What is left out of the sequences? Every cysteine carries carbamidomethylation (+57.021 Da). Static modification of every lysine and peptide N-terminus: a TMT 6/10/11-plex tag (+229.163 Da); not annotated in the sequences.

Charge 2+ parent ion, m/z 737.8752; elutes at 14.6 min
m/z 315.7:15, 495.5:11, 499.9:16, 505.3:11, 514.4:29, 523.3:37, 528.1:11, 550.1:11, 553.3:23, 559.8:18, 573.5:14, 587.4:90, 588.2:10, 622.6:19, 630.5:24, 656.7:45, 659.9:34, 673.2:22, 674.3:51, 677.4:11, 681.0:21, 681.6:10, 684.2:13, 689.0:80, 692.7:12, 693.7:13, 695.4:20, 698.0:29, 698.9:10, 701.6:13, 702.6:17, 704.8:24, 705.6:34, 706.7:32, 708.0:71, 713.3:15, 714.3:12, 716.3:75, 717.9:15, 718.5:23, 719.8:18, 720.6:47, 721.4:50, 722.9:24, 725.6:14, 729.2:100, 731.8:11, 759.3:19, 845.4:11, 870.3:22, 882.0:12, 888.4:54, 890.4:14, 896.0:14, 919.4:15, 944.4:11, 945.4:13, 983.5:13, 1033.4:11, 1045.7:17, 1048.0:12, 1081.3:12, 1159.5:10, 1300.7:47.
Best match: ELDEEGNQRR, fairly high
Modified residues: only the fixed ones | Calculated mass: 1473.7375 Da | Precursor error: -1.1 ppm | Explained intensity: 23% | Bonds covered: 5 of 9 | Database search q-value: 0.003 | Taxon: Homo sapiens | Observed mass: 1473.736 Da | Order not shown by the fragments: E1-D3, N7-R9
Ions assigned: 315.7: y5++; 573.5: y4; 587.4: b3; 630.5: y5; 729.2: precursor-H2O++; 759.3: y6; 845.4: b5; 888.4: y7; 1300.7: b9

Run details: The analysed material came from Homo sapiens. Sample conditions: fraction: 2. Proteins were subjected to digestion with trypsin. Mass spectrometer: Orbitrap Fusion Lumos. Fragmentation method: CID. The fragment scans are low resolution (about ±0.5 m/z).